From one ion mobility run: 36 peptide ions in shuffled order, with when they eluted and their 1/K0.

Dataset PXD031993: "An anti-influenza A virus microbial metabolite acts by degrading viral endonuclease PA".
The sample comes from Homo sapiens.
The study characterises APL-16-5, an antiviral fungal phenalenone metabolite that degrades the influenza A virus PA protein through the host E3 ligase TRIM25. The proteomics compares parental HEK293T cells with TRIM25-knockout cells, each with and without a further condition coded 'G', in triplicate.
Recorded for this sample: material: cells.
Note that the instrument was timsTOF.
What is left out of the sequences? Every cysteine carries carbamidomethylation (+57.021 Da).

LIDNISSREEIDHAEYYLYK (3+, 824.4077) RT 50.4 min; 1/K0 = 1.031
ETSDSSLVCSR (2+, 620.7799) RT 12.9 min; 1/K0 = 0.935
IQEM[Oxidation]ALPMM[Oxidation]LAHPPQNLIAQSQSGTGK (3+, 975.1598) RT 58.2 min; 1/K0 = 1.039
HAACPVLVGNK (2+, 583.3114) RT 12.5 min; 1/K0 = 0.901
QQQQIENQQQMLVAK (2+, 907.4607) RT 25.8 min; 1/K0 = 1.139
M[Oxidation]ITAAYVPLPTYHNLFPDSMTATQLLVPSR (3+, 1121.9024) RT 83.2 min; 1/K0 = 1.114
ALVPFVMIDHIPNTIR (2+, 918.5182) RT 77.6 min; 1/K0 = 1.193
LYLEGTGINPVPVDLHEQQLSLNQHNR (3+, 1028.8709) RT 59.7 min; 1/K0 = 1.084
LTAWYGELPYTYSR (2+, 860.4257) RT 64.5 min; 1/K0 = 1.094
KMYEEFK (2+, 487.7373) RT 13.0 min; 1/K0 = 0.846
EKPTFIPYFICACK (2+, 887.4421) RT 62.3 min; 1/K0 = 1.115
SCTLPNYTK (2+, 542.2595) RT 18.0 min; 1/K0 = 0.873
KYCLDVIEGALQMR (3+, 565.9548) RT 63.0 min; 1/K0 = 0.871
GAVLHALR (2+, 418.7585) RT 14.5 min; 1/K0 = 0.811
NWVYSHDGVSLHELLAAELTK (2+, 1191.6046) RT 68.1 min; 1/K0 = 1.301
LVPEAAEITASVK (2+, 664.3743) RT 44.6 min; 1/K0 = 1.009
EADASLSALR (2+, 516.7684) RT 28.6 min; 1/K0 = 0.853
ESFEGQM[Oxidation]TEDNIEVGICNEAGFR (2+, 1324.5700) RT 56.3 min; 1/K0 = 1.334
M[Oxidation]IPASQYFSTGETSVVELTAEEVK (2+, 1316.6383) RT 76.2 min; 1/K0 = 1.341
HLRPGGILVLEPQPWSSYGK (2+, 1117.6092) RT 57.5 min; 1/K0 = 1.242
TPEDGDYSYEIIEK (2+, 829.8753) RT 40.2 min; 1/K0 = 1.047
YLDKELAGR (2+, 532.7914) RT 15.3 min; 1/K0 = 0.875
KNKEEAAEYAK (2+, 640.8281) RT 6.5 min; 1/K0 = 0.950
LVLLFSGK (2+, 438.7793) RT 56.5 min; 1/K0 = 0.795
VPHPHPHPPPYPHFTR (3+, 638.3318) RT 18.4 min; 1/K0 = 0.876
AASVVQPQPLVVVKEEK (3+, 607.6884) RT 38.3 min; 1/K0 = 0.937
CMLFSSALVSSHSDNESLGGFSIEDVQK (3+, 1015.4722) RT 72.9 min; 1/K0 = 1.072
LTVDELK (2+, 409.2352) RT 25.6 min; 1/K0 = 0.790
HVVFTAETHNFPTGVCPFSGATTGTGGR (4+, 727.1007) RT 48.8 min; 1/K0 = 1.039
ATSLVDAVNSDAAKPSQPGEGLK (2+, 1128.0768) RT 36.0 min; 1/K0 = 1.309
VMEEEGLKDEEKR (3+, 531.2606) RT 9.2 min; 1/K0 = 0.824
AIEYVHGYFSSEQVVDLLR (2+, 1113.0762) RT 72.2 min; 1/K0 = 1.262
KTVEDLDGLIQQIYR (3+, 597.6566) RT 68.9 min; 1/K0 = 0.887
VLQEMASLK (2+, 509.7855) RT 30.9 min; 1/K0 = 0.859
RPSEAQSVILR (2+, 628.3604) RT 17.8 min; 1/K0 = 0.956
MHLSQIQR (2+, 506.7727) RT 13.0 min; 1/K0 = 0.850